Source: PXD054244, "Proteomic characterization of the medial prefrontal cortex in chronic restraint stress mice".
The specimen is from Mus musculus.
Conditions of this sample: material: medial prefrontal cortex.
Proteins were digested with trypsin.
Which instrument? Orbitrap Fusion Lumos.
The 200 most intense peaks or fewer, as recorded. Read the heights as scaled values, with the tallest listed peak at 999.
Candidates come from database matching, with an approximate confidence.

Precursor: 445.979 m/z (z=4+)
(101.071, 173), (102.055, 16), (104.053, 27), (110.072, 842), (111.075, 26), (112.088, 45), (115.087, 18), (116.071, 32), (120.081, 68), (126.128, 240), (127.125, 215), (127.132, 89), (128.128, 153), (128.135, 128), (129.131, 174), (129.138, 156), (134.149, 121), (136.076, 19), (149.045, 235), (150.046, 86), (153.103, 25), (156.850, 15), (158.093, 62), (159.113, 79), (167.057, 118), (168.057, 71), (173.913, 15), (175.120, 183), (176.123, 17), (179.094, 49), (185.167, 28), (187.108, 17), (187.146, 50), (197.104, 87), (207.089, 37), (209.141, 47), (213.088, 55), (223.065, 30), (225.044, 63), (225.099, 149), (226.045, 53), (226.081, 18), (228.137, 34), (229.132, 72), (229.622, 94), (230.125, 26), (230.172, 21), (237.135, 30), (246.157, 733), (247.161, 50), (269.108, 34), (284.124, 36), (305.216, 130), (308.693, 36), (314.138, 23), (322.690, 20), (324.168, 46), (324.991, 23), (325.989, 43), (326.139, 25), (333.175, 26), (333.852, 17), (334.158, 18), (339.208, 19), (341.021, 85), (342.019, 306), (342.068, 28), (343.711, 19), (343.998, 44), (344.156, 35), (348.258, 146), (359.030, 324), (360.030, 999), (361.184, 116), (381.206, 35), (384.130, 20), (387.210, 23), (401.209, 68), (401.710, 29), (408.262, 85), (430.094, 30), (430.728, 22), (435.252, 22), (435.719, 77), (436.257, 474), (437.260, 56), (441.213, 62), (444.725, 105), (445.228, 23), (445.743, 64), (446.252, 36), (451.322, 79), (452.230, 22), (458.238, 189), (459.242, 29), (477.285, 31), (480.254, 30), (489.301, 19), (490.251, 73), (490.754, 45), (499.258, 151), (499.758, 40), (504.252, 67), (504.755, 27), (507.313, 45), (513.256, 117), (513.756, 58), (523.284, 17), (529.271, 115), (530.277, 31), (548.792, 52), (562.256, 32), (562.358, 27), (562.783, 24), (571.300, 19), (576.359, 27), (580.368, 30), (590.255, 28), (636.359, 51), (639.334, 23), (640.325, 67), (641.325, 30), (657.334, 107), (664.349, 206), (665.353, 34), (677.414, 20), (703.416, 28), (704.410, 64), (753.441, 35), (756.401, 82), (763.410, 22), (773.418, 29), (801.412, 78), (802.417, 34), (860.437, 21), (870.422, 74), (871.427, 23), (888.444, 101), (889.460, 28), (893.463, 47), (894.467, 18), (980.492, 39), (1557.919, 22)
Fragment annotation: [(175.120, "y1"), (246.157, "y2"), (361.184, "y3"), (458.238, "y4"), (229.622, "y4++"), (529.271, "y5"), (657.334, "y6"), (756.401, "y7"), (893.463, "y8"), (980.492, "y9"), (436.257, "b1"), (664.349, "b3"), (801.412, "b4"), (401.209, "b4++"), (888.444, "b5"), (513.256, "b6++"), (158.093, "y1-NH3"), (229.132, "y2-NH3"), (344.156, "y3-NH3"), (441.213, "y4-NH3"), (435.719, "b5-H2O++"), (504.252, "b6-H2O++"), (408.262, "a1"), (636.359, "a3"), (773.418, "a4"), (197.104, "int. HS-CO"), (207.089, "int. HS-H2O"), (209.141, "int. HV-CO"), (213.088, "int. PD"), (225.099, "int. HS"), (228.137, "int. VQ"), (237.135, "int. HV"), (269.108, "int. MH"), (284.124, "int. APD"), (324.168, "int. SHV"), (452.230, "int. SHVQ"), (590.255, "int. PMHSH"), (101.071, "immonium Q"), (104.053, "immonium M"), (110.072, "immonium H"), (112.088, "immonium R-NH3"), (305.216, "tag ion"), (126.128, "reporter"), (127.125, "reporter"), (127.132, "reporter"), (128.128, "reporter"), (128.135, "reporter"), (129.131, "reporter"), (129.138, "reporter"), (134.149, "reporter"), (111.075, "immonium H 13C"), (176.123, "y1 13C"), (230.125, "y4++ 13C"), (247.161, "y2 13C"), (401.710, "b4++ 13C"), (437.260, "b1 13C"), (459.242, "y4 13C"), (504.755, "b6-H2O++ 13C"), (513.756, "b6++ 13C"), (530.277, "y5 13C"), (665.353, "b3 13C"), (802.417, "b4 13C"), (894.467, "y8 13C")]
Assignment: (tmtpro)-MPMHSHVQAPDAR
P(correct): 99%
Close rivals: nothing close
Modified residues: a TMTpro tag on the N-terminus
Calculated monoisotopic mass: 1779.8833 Da
Cleavages seen: 11 of 12
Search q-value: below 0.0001
Species: Mus musculus
Residues the ladder does not order: P2-M3